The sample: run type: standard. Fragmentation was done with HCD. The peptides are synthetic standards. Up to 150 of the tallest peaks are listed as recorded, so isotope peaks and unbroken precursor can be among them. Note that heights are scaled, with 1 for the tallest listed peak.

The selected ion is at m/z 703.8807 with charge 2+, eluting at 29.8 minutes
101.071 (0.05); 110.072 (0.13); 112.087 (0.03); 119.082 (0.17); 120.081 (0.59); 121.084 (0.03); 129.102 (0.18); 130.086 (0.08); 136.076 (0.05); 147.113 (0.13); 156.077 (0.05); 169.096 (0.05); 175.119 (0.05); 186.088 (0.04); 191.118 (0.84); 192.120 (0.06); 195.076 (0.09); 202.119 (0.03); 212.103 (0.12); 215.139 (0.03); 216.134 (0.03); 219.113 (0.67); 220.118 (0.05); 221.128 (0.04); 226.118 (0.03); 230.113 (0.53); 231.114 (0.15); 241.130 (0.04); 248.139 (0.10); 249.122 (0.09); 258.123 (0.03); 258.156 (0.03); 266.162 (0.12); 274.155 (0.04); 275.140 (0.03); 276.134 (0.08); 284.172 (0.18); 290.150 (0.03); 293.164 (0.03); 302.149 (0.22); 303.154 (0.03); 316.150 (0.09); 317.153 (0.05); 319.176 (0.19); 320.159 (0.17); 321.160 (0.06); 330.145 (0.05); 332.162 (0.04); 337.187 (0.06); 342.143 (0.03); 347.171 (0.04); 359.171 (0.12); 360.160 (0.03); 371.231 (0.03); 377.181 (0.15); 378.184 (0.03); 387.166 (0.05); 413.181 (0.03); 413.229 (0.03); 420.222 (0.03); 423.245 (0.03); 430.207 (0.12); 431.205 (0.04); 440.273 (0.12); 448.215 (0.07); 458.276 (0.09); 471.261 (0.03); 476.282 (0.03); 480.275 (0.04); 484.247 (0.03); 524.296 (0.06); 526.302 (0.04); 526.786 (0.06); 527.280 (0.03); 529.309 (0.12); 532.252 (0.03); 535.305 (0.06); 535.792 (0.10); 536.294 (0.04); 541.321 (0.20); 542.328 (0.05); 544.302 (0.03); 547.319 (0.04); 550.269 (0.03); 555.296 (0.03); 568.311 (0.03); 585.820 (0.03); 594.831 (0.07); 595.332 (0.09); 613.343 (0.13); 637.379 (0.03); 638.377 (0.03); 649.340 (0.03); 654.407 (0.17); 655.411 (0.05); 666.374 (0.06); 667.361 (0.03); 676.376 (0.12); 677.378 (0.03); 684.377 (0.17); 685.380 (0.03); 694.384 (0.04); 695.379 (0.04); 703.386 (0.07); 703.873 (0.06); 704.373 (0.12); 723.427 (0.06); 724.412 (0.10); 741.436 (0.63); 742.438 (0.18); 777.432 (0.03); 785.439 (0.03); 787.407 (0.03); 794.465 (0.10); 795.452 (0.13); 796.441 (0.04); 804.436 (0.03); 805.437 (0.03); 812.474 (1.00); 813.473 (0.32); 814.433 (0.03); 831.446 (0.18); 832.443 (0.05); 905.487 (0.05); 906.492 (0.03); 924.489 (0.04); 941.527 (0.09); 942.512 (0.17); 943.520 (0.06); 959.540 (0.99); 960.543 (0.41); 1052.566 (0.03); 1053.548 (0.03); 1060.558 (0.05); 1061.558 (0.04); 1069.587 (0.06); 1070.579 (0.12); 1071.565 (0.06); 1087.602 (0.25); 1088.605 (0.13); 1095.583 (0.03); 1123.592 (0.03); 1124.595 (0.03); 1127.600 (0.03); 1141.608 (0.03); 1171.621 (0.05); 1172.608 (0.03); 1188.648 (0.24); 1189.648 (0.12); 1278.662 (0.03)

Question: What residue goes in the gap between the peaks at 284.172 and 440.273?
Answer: Gap of 156.101 observed, consistent with residue mass 156.101 for arginine (R).

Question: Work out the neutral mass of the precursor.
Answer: 1405.747 Da, obtained as 2 × (m/z − 1.00728).

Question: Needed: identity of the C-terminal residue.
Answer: The residue is lysine (K).

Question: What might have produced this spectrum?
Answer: AFTQFASLTRHK (confidence 99%)

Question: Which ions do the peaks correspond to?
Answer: 812.474: y7+; 959.540: y8+; 191.118: a2+; 219.113: b2+; 741.436: y6+; 120.081: imm. F; 230.113: TQ internal; 960.543: y8+ isotope; 813.473: y7+ isotope; 1087.602: y9+; 1188.648: y10+; 302.149: b3-H2O+; 541.321: y4+; 284.172: y2+; 129.102: y1-H2O+; 742.438: y6+ isotope; 942.512: y8-NH3+; 320.159: b3+; 654.407: y5+; 231.114: FT-H2O internal; 377.181: FTQ internal; 1088.605: y9+ isotope; 110.072: imm. H; 795.452: y7-NH3+; 147.113: y1+; 1189.648: y10+ isotope; 212.103: TQ-H2O internal; 1070.579: y9-NH3+; 430.207: b4-H2O+; 266.162: y2-H2O+; 359.171: FTQ-H2O internal; 440.273: y3+; 724.412: y6-NH3+; 535.792: y9-NH3++; 248.139: QF-CO internal; 794.465: y7-H2O+; 458.276: SLTR internal; 941.527: y8-H2O+; 249.122: FT internal; 595.332: y10++ isotope; 276.134: QF internal; 130.086: y1-NH3+; 448.215: b4+; 594.831: y10++; 192.120: a2+ isotope; 321.160: b3+ isotope; 524.296: y4-NH3+; 723.427: y6-H2O+; 943.520: y8-NH3+ isotope; 1069.587: y9-H2O+; 542.328: y4+ isotope; 1171.621: y10-NH3+; 101.071: imm. Q; 655.411: y5+ isotope; 220.118: b2+ isotope; 221.128: FT-CO internal; 347.171: QFA internal; 480.275: y8++; 536.294: y9-NH3++ isotope; 1123.592: b10+; 544.302: y9++; 202.119: TQ-CO internal; 112.087: imm. R-NH3; 585.820: y10-H2O++; 121.084: imm. F isotope; 258.156: TR internal; 423.245: y3-NH3+; 1124.595: b10+ isotope; 303.154: b3-H2O+ isotope; 637.379: y5-NH3+; 215.139: LT internal; 378.184: FTQ internal isotope; 420.222: a4+

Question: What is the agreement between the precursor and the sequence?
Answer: Calculated m/z: 703.8806; error: +0.2 ppm.